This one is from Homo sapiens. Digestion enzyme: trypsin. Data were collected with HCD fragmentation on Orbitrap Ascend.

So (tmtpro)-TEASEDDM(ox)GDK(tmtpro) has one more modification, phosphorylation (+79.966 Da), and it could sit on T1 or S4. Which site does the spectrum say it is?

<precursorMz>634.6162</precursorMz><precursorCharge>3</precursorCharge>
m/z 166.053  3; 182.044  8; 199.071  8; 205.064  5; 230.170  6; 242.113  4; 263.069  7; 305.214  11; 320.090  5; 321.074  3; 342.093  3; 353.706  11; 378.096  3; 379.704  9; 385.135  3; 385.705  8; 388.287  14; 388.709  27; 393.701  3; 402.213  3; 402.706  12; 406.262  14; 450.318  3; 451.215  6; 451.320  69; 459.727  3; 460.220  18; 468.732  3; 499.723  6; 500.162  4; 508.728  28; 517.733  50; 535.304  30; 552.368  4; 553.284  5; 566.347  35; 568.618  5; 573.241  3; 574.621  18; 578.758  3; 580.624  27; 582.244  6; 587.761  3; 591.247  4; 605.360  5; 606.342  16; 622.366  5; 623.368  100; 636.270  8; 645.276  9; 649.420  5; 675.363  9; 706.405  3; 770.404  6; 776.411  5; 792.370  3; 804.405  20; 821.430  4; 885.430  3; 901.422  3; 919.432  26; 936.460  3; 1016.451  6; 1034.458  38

The modification is placed on S4, which gives (tmtpro)-TEAS(ph)EDDM(ox)GDK(tmtpro). Agreement with b1 at 406.262 and b2 at 535.304 is found for S4 but not for T1.

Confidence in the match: 99%
What each peak is:
| m/z | ion |
|---|---|
| 205.064 | internal M(ox)G |
| 263.069 | internal DM(ox) |
| 305.214 | tag ion |
| 320.090 | internal DM(ox)G |
| 353.706 | y4-CH4SO++ |
| 378.096 | internal DDM(ox) |
| 385.705 | y4++ |
| 406.262 | b1 |
| 451.320 | y1 |
| 535.304 | b2 |
| 566.347 | y2 |
| 605.360 | y3-H2O |
| 606.342 | b3 |
| 623.368 | y3 |
| 675.363 | b4-H3PO4 |
| 706.405 | y4-CH4SO |
| 770.404 | y4 |
| 804.405 | b5-H3PO4 |
| 821.430 | y5-CH4SO |
| 885.430 | y5 |
| 919.432 | b6-H3PO4 |
| 936.460 | y6-CH4SO |
| 1034.458 | b7-H3PO4 |